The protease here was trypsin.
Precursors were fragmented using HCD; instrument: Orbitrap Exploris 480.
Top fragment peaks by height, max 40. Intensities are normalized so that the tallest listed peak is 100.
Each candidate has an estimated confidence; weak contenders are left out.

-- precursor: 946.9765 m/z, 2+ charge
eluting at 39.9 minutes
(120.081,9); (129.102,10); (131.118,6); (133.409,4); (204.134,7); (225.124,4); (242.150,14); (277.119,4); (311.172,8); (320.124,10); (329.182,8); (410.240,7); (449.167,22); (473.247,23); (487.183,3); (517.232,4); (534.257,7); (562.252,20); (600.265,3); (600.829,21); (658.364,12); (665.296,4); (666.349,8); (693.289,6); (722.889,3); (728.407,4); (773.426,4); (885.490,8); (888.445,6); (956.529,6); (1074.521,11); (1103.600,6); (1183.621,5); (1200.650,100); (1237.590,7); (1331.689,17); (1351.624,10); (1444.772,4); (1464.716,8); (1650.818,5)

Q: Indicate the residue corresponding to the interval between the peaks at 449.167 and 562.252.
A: Spacing 113.085 -> leucine or isoleucine (L/I), residue mass 113.084.

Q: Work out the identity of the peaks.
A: 473.247 -> y4, 658.364 -> y6 +GK, 885.490 -> y8 +NI, 956.529 -> y9 +A, 1103.600 -> y10 +F, 1200.650 -> y11 +P, 600.829 -> y11²⁺, 1331.689 -> y12 +M, 666.349 -> y12²⁺, 1444.772 -> y13 +L, 722.889 -> y13²⁺, 320.124 -> b3 +DGF, 449.167 -> b4 +E, 562.252 -> b5 +L, 693.289 -> b6 +M, 1183.621 -> y11-NH3, 534.257 -> a5, 665.296 -> a6, 277.119 -> int. FE, 120.081 -> imm. F

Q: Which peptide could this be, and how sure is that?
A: DGFELMPFANIGKPSNR
Estimated confidence: almost certain

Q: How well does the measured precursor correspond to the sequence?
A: Calc. m/z 946.9698, error +7.1 ppm.